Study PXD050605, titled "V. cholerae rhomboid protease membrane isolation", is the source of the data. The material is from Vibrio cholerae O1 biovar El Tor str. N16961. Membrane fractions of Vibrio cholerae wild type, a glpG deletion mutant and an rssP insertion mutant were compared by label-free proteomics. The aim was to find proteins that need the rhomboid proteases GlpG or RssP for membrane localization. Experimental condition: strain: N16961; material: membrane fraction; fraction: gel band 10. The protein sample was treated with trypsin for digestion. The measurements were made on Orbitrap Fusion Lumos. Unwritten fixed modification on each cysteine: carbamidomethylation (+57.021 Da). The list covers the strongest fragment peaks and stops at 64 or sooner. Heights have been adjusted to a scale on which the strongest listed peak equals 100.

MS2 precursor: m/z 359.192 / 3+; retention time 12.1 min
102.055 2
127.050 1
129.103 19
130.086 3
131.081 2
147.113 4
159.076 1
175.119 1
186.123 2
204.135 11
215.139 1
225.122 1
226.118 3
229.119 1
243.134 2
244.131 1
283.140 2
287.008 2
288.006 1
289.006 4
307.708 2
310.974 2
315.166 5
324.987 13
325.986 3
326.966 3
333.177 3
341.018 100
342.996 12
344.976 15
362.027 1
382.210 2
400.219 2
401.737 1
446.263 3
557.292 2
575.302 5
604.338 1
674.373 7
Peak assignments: {"y1": 147.11, "y2": 204.14, "y3": 333.18, "y4": 446.26, "y5": 575.30, "y6": 674.37, "y7²⁺": 401.74, "b2": 159.08, "y1-H2O": 129.10, "y1-NH3": 130.09, "y2-H2O": 186.12, "y3-H2O": 315.17, "y5-H2O": 557.29, "a2": 131.08, "immonium E": 102.06}
Sequence: TGDKVELEGK
Confidence: 0.99
Modified residues: none
Intensity explained: 28%
Bonds covered: 8 of 9
Source protein: Integration host factor subunit beta (ihfB, Q9KQT4)
Position in protein: 66-75
Taxon: Vibrio cholerae
Observed mass: 1074.554 Da